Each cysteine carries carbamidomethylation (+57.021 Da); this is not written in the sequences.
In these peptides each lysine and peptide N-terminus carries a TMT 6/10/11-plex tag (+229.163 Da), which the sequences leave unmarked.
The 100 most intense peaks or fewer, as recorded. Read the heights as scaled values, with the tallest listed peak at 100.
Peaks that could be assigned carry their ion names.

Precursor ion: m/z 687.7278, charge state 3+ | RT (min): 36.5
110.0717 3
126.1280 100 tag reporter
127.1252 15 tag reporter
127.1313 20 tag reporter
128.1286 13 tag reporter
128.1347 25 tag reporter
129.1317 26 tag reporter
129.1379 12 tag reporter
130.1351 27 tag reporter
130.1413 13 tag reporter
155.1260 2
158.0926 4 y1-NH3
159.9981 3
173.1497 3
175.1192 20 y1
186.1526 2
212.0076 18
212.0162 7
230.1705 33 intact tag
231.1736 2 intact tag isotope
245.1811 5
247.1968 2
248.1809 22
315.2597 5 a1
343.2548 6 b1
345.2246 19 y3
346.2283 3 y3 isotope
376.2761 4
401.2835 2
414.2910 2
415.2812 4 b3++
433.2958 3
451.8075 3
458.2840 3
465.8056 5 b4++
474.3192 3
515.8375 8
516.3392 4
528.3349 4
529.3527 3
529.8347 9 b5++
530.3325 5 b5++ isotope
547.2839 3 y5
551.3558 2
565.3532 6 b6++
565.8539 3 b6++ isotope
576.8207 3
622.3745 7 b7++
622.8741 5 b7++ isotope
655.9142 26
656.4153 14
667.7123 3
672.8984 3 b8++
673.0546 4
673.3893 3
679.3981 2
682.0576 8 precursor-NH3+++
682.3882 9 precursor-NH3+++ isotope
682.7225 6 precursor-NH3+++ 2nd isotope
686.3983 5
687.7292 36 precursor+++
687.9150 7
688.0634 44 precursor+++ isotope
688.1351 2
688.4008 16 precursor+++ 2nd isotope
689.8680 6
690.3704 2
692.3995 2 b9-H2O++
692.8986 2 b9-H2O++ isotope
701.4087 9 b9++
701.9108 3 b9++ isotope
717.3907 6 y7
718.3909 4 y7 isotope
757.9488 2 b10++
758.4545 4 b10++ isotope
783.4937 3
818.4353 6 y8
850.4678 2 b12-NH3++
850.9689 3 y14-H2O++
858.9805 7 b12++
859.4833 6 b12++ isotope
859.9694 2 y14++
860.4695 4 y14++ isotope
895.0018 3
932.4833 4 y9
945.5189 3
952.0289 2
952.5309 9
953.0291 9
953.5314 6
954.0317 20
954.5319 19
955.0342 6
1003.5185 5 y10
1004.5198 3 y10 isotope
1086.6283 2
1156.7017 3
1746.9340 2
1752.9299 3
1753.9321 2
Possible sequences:
1. LKETQANTGLSDAVR	0.99
Modifications: only the fixed ones
Molecular formula: C82[13C]8H155N23[15N]2O29
Calculated mass: 2060.1632 Da
Mass error: -0.8 ppm
Share of listed intensity explained: 68%
Bond coverage: 11 of 14
Protein: Acetyl-coenzyme A carboxylase carboxyl transferase subunit beta (accD, Q54776)
Species: Synechococcus elongatus
Precursor neutral mass: 2060.162 Da
Residues whose order the peaks leave open: K2-E3, S11-D12, A13-V14

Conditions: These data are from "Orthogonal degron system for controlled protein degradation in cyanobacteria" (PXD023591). The sample material stems from Synechococcus elongatus PCC 7942 = FACHB-805. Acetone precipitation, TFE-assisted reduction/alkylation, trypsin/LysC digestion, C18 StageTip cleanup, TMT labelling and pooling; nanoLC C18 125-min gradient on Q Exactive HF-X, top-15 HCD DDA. Sample details: strain: PCC 7942; method: TMT labelling, nanoLC-MS/MS Q Exactive HF-X, HCD DDA; mixed conditions: uninduced, 2 h induced, 4 h induced degron system (3 replicates each). Enzymatic digestion was performed using trypsin.